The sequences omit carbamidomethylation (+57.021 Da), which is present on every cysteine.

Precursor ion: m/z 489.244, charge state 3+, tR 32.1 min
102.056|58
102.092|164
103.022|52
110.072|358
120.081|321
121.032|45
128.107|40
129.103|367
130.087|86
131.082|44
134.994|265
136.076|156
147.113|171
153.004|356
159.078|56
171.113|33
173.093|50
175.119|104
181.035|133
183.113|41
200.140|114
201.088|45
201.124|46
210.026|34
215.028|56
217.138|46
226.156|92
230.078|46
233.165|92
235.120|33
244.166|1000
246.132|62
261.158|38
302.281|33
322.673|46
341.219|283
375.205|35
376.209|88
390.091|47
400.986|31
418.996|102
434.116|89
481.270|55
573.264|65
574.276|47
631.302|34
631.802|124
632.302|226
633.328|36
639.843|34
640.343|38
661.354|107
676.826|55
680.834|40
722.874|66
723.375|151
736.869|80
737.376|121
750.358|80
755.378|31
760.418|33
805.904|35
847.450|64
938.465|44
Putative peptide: IFNDESVGEEAKK
Probability correct: 0.90
Theoretical neutral mass: 1464.7096 Da
Backbone bonds with an ion: 7 of 12
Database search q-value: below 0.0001
Taxon: Ectocarpus siliculosus
Measured neutral mass: 1464.710 Da
Residues whose order the peaks leave open: D4-E5, G8-K12
Annotated peaks:
102.056|58 (Imm-E)
102.092|164 (?)
103.022|52 (?)
110.072|358 (?)
120.081|321 (Imm-F)
121.032|45 (?)
128.107|40 (?)
129.103|367 (y1-H2O)
130.087|86 (y1-NH3)
131.082|44 (?)
134.994|265 (?)
136.076|156 (?)
147.113|171 (y1)
153.004|356 (?)
159.078|56 (?)
171.113|33 (?)
173.093|50 (?)
175.119|104 (?)
181.035|133 (?)
183.113|41 (?)
200.140|114 (?)
201.088|45 (?)
201.124|46 (?)
210.026|34 (?)
215.028|56 (?)
217.138|46 (?)
226.156|92 (?)
230.078|46 (?)
233.165|92 (a2)
235.120|33 (?)
244.166|1000 (?)
246.132|62 (?)
261.158|38 (b2)
302.281|33 (?)
322.673|46 (?)
341.219|283 (?)
375.205|35 (b3)
376.209|88 (?)
390.091|47 (?)
400.986|31 (?)
418.996|102 (?)
434.116|89 (?)
481.270|55 (?)
573.264|65 (?)
574.276|47 (?)
631.302|34 (?)
631.802|124 (?)
632.302|226 (?)
633.328|36 (?)
639.843|34 (?)
640.343|38 (?)
661.354|107 (y6)
676.826|55 (y12++)
680.834|40 (?)
722.874|66 (?)
723.375|151 (?)
736.869|80 (?)
737.376|121 (?)
750.358|80 (?)
755.378|31 (?)
760.418|33 (y7)
805.904|35 (?)
847.450|64 (y8)
938.465|44 (?)

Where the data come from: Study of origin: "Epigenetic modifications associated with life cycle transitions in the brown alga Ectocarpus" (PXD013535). The sample comes from Ectocarpus siliculosus. Recorded for this sample: strain: Ec32; material: histones from isolated nuclei; extract: acid-extracted histones, SDS-PAGE gel band, protease digest. Digestion enzyme: trypsin. The spectra come from Q Exactive HF-X, and fragmentation was by HCD.